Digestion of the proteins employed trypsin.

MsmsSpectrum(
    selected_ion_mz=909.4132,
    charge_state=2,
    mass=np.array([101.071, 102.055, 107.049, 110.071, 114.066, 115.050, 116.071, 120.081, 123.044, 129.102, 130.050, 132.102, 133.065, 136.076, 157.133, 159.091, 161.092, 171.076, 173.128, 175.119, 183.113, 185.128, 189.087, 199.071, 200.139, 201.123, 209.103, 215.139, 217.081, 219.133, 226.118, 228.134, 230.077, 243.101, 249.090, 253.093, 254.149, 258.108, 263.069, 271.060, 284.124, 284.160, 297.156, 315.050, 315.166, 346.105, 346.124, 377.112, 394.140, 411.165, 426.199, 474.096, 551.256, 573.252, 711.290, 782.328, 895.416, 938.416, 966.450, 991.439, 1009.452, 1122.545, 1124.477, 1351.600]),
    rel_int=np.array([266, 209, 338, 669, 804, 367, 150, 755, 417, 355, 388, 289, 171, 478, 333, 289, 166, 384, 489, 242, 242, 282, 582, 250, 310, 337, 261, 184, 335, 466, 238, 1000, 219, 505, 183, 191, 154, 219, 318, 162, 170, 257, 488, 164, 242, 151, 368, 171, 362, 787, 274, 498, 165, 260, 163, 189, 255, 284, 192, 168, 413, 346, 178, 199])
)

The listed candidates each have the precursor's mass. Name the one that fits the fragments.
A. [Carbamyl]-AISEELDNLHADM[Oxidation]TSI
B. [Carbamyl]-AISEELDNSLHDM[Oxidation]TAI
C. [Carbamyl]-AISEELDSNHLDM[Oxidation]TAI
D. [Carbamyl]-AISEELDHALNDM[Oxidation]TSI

Answer: D, [Carbamyl]-AISEELDHALNDM[Oxidation]TSI.

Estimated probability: 90%
Peak identities:
mz,ion
102.055,imm E
110.071,imm H
115.050,b1
132.102,y1
200.139,a2
201.123,y2-H2O
219.133,y2
228.134,b2
297.156,b3-H2O
315.166,b3
346.124,internal SEE
377.112,internal NDM[Oxidation]
426.199,b4-H2O
573.252,b5
938.416,b8
991.439,b9-H2O
1009.452,b9
1122.545,b10
1351.600,b12